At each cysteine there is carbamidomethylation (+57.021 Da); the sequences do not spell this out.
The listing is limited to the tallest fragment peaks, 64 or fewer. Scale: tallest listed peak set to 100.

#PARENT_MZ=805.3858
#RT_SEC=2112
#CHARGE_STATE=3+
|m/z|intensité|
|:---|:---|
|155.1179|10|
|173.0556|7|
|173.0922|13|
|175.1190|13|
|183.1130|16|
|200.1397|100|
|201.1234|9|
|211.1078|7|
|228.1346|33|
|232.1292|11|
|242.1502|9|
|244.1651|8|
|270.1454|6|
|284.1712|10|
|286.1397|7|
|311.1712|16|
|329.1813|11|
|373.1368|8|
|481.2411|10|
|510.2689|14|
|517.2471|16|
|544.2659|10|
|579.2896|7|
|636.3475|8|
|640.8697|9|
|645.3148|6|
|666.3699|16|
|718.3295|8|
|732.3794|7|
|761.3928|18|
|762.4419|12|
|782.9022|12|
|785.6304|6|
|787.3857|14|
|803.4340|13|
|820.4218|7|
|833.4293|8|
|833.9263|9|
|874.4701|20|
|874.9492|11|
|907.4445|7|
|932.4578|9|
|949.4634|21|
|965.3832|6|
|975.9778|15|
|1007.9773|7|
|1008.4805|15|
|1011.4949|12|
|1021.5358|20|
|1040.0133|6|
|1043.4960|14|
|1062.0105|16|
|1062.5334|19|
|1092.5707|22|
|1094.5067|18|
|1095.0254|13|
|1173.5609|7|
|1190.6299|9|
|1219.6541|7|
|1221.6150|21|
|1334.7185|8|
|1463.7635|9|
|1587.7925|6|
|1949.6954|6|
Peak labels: y2 +HK at 284.1712 | y4 +PE at 510.2689 | y5 +R at 666.3699 | y6 +H at 803.4340 | y7 +A at 874.4701 | y8 +F at 1021.5358 | y9 +A at 1092.5707 | y10 +E at 1221.6150 | y11 +L at 1334.7185 | y12 +E at 1463.7635 | y12++ at 732.3794 | y13++ +T at 782.9022 | y14++ +T at 833.4293 | y17++ +SDM(+15.99) at 1007.9773 | y18++ +A at 1043.4960 | b2 +NL at 228.1346 | b3 +T at 329.1813 | y17-CH4SO++ at 975.9778 | y18-CH4SO++ at 1011.4949 | b2-NH3 at 211.1078 | b3-H2O at 311.1712 | a2 at 200.1397 | internal-TA at 173.0922 | y14++ iso1 at 833.9263 | y17++ iso1 at 1008.4805
Possible peptides:
  NLTASDM(+15.99)TTELEAFAHRPEHK: 0.99
Formula: C102H160N30O36S
Calculated mass: 2413.1332 Da
Precursor error: +1.0 ppm
Share of listed intensity explained: 52%
Bonds covered: 15 of 20
Organism: Homo sapiens
Observed mass: 2413.136 Da
Order not fixed by the main ion series: N1-L2, S5-M7, P18-E19, H20-K21

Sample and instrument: Material from Homo sapiens was analysed. Sample details: clinical group: histologically normal; time: adult; material: monocytes; extract: basic reversed-phase peptide fractionation; method: basic reversed-phase fractionation, LTQ Orbitrap Elite; fraction: 09. Proteins were digested with trypsin. Fragmentation: HCD.